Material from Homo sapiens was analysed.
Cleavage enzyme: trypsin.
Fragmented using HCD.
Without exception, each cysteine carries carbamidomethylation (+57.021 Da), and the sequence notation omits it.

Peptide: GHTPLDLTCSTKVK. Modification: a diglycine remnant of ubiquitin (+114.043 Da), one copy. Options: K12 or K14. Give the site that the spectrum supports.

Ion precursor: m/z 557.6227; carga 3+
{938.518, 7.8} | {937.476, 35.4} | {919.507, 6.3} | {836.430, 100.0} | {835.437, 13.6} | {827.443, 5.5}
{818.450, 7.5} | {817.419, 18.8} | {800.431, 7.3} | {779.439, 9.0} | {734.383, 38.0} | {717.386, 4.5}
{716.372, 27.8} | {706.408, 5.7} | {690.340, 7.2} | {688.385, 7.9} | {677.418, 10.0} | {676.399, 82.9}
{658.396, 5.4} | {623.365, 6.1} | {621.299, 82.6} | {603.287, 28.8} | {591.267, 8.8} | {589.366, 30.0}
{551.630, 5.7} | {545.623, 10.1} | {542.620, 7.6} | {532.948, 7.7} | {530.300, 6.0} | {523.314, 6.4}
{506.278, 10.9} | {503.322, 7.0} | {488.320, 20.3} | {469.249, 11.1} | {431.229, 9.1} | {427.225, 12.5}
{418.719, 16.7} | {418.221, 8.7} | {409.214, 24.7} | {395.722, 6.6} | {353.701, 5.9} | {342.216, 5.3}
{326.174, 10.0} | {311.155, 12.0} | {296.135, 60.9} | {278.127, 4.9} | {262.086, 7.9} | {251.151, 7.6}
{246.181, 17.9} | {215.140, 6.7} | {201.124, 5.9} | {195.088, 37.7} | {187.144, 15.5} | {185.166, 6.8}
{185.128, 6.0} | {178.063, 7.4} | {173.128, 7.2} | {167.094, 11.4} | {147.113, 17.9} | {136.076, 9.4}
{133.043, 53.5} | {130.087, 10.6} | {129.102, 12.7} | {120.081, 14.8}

The evidence from y1 at 147.113 and y2 at 246.181 fits K12 and not K14. The location is K12: GHTPLDLTCSTK[GG]VK.

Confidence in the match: 99%
Peak annotations: {"129.10": "y1-H2O", "130.09": "y1-NH3", "133.04": "imm(C(cam))", "147.11": "y1", "167.09": "a2", "187.14": "internal LT-CO", "195.09": "b2", "215.14": "internal LT", "246.18": "y2", "262.09": "internal TC", "278.13": "b3-H2O", "296.14": "b3", "311.16": "b6++", "326.17": "internal PLD", "342.22": "internal K[GG]V", "409.21": "b8-H2O++", "418.22": "b8++", "418.72": "y6++", "427.23": "internal TPLD", "431.23": "internal STK[GG]", "469.25": "y7++", "488.32": "y3", "506.28": "b5", "530.30": "internal STK[GG]V", "589.37": "y4", "603.29": "b6-H2O", "621.30": "b6", "658.40": "y5-H2O", "676.40": "y5", "716.37": "b7-H2O", "717.39": "b7-H2O M+1", "734.38": "b7", "817.42": "b8-H2O", "835.44": "b8", "836.43": "y6", "937.48": "y7"}